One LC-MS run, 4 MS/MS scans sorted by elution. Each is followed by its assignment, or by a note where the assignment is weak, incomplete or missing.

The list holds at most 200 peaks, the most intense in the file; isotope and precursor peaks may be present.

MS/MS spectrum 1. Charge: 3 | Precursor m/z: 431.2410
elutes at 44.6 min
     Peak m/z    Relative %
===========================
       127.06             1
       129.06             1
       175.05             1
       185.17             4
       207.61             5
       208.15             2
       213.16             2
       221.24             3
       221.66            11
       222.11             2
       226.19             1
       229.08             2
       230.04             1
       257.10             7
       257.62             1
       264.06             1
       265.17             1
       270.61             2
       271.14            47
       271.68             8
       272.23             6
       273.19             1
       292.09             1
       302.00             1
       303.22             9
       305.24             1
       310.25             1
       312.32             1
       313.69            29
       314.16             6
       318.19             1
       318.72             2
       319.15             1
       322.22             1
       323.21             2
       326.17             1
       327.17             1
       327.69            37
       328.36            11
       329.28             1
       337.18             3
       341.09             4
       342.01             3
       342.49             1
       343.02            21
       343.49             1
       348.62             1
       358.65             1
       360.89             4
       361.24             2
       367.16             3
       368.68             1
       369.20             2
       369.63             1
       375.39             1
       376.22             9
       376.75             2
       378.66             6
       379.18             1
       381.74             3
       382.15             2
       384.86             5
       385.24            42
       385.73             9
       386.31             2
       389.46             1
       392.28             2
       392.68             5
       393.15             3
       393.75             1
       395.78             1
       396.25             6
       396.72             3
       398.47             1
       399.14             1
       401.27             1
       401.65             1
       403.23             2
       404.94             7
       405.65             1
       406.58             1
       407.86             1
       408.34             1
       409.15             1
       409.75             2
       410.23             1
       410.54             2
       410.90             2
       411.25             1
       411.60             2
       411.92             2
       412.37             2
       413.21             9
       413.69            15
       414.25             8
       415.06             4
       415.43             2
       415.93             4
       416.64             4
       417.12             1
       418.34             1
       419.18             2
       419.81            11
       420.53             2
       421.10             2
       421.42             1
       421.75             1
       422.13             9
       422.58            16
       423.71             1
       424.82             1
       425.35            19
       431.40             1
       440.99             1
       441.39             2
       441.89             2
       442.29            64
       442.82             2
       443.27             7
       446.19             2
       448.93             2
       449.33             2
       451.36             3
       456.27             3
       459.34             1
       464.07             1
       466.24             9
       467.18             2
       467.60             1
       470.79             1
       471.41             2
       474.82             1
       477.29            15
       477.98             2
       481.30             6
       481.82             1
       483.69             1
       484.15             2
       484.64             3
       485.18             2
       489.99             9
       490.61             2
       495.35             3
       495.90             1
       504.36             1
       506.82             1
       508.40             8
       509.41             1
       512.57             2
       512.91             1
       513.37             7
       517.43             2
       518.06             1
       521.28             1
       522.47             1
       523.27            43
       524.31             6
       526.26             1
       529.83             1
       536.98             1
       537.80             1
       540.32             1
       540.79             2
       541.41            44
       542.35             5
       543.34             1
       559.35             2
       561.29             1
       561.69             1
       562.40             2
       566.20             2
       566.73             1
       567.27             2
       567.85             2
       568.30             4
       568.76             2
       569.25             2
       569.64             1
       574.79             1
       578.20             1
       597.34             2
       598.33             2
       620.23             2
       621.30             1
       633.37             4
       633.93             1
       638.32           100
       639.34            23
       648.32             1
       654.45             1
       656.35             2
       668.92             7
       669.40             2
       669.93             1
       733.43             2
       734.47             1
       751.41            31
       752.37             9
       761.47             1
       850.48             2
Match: [TMTpro]-HVIDGYGAR - confident, 99%
Assigned peaks:
638.32 → y6+
442.29 → b1+
271.14 → b2++
541.41 → b2+
523.27 → y5+
385.24 → b4++
327.69 → b3++
751.41 → y7+
639.34 → y6+ isotope
425.35 → parent-H2O+++
413.69 → b5++
221.66 → b1++
752.37 → y7+ isotope
303.22 → y3+
376.22 → y7++ or b4-H2O++
466.24 → y4+
513.37 → a2+
524.31 → y5+ isotope
542.35 → b2+ isotope
559.35 → b8++
850.48 → y8+
467.18 → y4+ isotope

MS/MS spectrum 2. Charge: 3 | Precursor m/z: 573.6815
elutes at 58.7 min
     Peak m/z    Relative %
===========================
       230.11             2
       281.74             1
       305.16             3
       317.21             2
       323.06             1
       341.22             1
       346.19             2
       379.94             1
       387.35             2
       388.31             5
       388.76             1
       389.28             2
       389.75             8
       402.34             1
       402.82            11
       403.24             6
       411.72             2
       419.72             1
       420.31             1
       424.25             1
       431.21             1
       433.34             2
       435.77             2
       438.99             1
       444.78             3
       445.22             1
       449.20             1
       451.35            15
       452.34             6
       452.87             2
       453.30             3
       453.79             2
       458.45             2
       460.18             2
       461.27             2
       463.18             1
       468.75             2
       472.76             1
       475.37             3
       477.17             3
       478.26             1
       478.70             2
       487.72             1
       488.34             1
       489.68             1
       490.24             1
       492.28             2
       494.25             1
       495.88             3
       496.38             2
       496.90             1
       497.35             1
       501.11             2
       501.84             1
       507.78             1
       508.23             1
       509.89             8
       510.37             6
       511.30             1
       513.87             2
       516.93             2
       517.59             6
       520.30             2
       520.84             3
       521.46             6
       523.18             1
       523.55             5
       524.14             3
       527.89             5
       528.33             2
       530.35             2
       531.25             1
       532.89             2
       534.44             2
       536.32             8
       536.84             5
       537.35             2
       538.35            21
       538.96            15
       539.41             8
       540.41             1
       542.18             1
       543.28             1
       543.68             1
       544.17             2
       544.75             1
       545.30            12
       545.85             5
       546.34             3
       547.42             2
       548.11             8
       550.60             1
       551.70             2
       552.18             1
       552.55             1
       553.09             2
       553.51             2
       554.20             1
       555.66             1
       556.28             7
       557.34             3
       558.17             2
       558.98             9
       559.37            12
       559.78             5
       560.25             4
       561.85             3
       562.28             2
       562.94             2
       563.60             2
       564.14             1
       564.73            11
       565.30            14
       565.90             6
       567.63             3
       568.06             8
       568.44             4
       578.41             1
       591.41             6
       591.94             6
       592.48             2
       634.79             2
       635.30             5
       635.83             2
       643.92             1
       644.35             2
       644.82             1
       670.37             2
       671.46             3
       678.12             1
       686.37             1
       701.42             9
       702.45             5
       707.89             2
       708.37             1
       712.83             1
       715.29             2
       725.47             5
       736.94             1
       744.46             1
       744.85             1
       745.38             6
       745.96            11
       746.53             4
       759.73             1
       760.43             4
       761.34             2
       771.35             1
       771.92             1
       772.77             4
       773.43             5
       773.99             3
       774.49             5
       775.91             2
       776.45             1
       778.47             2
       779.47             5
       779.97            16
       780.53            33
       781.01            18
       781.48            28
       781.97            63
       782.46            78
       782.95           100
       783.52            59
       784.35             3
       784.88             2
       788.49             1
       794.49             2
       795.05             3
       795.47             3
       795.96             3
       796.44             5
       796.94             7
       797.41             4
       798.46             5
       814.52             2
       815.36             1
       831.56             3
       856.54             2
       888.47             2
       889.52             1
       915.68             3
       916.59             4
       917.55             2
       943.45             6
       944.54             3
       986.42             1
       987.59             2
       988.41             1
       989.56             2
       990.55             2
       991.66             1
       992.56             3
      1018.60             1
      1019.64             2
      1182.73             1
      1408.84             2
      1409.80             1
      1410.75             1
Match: [TMTpro]-TRIETIYSK[TMTpro] - probable, 90%
Assigned peaks:
538.35 → y2+
451.35 → y1+
545.30 → b2-NH3+
402.82 → b4++
701.42 → y3+
509.89 → b6++
452.34 → y1+ isotope
702.45 → y3+ isotope
915.68 → y5+
562.28 → b2+
814.52 → y4+
815.36 → y4+ isotope

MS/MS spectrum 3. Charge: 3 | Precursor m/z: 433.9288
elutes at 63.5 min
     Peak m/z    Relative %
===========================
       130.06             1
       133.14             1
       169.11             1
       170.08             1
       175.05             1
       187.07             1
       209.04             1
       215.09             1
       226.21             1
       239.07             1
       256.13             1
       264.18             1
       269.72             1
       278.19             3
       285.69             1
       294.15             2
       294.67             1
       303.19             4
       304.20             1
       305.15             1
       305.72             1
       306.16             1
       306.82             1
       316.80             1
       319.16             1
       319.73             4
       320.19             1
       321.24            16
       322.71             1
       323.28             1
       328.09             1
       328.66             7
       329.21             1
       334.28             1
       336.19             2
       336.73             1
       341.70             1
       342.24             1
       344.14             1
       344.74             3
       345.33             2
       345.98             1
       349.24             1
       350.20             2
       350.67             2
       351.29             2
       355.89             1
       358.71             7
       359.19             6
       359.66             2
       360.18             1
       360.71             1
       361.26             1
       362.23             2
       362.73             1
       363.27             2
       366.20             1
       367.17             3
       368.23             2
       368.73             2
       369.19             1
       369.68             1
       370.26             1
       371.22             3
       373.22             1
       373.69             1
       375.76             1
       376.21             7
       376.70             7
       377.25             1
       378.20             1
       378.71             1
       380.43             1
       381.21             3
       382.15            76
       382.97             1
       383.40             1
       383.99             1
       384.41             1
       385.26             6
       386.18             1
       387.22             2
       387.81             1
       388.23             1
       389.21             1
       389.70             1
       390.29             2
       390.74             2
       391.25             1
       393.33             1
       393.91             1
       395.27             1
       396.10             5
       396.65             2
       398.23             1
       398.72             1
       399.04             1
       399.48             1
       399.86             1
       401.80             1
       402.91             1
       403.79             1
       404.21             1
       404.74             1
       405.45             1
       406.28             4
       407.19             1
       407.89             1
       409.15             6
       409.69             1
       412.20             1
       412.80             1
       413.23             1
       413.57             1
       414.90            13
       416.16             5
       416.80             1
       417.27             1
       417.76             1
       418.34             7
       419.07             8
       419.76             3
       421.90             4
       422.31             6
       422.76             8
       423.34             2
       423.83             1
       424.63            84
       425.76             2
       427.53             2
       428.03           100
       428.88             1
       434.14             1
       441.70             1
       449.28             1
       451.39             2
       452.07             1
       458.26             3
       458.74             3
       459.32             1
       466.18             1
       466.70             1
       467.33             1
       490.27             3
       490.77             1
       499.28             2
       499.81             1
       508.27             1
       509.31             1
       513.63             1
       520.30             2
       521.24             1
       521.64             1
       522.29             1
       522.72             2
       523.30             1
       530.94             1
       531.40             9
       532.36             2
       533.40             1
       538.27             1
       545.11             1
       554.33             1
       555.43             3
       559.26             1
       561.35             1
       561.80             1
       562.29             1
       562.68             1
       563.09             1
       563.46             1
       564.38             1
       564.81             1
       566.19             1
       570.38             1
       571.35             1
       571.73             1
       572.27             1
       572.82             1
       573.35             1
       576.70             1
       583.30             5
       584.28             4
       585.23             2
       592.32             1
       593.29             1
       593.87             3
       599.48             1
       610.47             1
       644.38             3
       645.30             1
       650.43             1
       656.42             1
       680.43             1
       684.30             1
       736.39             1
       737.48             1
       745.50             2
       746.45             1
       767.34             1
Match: [TMTpro]-LHTILDGAR - likely, 75%; alternatively other - unlikely, 25%
Assigned peaks:
428.03 → parent-H2O+++
531.40 → y5+
303.19 → y3+
644.38 → y6+
555.43 → b2+
532.36 → y5+ isotope
645.30 → y6+ isotope

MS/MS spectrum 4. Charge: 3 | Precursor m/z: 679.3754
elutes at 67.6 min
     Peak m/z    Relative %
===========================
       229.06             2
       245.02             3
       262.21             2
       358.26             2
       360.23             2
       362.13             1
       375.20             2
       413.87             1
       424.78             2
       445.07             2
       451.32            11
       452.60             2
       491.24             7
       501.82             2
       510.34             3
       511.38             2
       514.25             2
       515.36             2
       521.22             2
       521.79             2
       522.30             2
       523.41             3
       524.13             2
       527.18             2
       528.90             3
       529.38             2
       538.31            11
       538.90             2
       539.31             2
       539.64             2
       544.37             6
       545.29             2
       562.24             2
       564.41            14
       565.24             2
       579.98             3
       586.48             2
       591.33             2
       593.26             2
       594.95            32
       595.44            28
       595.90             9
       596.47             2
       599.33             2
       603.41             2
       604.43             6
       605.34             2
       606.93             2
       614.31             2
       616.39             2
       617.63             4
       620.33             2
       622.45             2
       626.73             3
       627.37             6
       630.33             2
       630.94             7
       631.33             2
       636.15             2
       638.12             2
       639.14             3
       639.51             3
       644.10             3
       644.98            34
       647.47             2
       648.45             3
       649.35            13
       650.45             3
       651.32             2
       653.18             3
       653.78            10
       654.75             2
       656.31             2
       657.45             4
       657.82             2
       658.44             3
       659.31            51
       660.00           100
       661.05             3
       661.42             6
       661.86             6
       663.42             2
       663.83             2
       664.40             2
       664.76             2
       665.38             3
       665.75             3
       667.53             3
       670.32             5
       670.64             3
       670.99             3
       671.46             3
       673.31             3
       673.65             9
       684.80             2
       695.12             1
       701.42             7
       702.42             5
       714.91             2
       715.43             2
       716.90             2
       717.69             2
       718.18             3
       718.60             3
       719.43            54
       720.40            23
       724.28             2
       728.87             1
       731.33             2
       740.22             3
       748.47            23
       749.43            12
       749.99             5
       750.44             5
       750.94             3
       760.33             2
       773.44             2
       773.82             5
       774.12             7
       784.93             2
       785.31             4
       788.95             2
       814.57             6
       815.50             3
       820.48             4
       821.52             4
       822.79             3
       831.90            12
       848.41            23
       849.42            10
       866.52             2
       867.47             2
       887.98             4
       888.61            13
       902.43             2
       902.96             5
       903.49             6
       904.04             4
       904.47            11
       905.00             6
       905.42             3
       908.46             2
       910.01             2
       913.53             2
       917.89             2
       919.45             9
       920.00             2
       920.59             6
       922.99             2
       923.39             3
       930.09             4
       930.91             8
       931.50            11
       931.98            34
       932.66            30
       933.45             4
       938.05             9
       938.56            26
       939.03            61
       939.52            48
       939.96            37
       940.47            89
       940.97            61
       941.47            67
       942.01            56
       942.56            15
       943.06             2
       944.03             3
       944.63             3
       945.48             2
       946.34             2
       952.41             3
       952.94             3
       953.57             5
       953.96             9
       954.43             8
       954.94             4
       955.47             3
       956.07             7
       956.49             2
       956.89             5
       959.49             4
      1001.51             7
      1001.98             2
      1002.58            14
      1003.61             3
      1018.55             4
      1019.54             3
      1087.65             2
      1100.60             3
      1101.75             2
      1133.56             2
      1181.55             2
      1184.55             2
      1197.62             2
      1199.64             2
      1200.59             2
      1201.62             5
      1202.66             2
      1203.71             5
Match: [TMTpro]-GELDEAVGGRPLYLSR - confident, 99%
Assigned peaks:
719.43 → b4+
659.31 → y12++
644.98 → b10++
931.98 → b15++
594.95 → y11++
720.40 → b4+ isotope
748.47 → y6+
848.41 → b5+
831.90 → b13++
749.43 → y6+ isotope
538.31 → y4+
904.47 → y7+
849.42 → b5+ isotope
919.45 → b6+
673.65 → parent-H2O+++
491.24 → b2+
604.43 → b3+
605.34 → b3+ isotope

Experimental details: The analysed material came from Streptomyces formicae. Conditions of this sample: material: whole-cell biomass; medium: SFM agar; time: 5 days growth. Protease: trypsin. Spectra were recorded on Orbitrap Eclipse using CID fragmentation. Fragments were measured at unit resolution, so match them within 0.5 m/z.